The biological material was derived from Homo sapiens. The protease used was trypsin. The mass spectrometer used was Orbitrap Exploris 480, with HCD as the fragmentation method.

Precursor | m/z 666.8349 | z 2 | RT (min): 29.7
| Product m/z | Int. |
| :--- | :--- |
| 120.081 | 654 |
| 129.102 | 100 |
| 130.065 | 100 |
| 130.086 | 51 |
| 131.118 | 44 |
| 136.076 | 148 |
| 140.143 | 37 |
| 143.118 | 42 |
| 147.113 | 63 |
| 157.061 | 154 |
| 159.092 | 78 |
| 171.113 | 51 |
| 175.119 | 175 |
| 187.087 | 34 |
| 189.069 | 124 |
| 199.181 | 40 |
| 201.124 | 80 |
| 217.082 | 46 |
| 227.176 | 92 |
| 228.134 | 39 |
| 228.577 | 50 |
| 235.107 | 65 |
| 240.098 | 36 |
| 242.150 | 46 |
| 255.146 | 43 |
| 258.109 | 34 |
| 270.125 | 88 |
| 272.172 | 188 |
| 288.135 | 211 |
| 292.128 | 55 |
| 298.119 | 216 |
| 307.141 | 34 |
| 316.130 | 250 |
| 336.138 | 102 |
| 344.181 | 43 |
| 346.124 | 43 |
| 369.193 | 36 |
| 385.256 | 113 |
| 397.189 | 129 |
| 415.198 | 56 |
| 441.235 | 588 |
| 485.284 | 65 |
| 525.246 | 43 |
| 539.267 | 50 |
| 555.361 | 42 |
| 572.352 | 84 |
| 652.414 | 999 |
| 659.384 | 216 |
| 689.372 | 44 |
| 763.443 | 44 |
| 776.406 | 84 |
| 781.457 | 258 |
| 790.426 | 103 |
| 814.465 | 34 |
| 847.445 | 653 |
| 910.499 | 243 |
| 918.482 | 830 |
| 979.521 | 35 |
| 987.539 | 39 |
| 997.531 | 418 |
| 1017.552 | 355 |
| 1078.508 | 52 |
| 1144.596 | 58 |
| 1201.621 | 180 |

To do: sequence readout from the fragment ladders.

Since the precursor at m/z 666.8349 has charge 2+, its neutral mass is 1331.655 Da.

y-ion series, C-terminus onward, starting at 19.018 (water plus a proton):
y1 175.119: +156.101 = R
y2 272.172: +97.053 = P
y3 385.256: +113.084 = L/I
y5 555.361: +170.105 = a gap that may be A + V, or G + L/I (this step gives no order)
y6 652.414: +97.053 = P
y7 781.457: +129.043 = E
y8 910.499: +129.042 = E
y9 997.531: +87.032 = S
y10 1144.596: +147.065 = F
y11 1201.621: +57.025 = G
From the final y ion to the whole peptide (MH+): 131.04 = M

With a proton (1.007) as the starting point, the b ladder from the N-terminus reads:
b2 189.069: +188.062 = a gap that may be G + M, or S + T (this step gives no order)
b3 336.138: +147.069 = F

These steps get as far as MGFSEEP<170.105>LPR, leaving the gaps open. L = Leu or Ile.

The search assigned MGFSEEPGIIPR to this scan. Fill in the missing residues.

The gap of 170.105 is GI, calculated 170.106.
Its calculated mass is 1331.654 Da, and the precursor gives 1331.655.

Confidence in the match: almost certain
Peak annotations:
120.081 F immonium
175.119 y1
189.069 b2
255.146 y2-NH3
272.172 y2
292.128 internal GFS
336.138 b3
346.124 internal SEE
385.256 y3
555.361 y5
652.414 y6
763.443 y7-H2O
781.457 y7
910.499 y8
979.521 y9-H2O
997.531 y9
1144.596 y10
1201.621 y11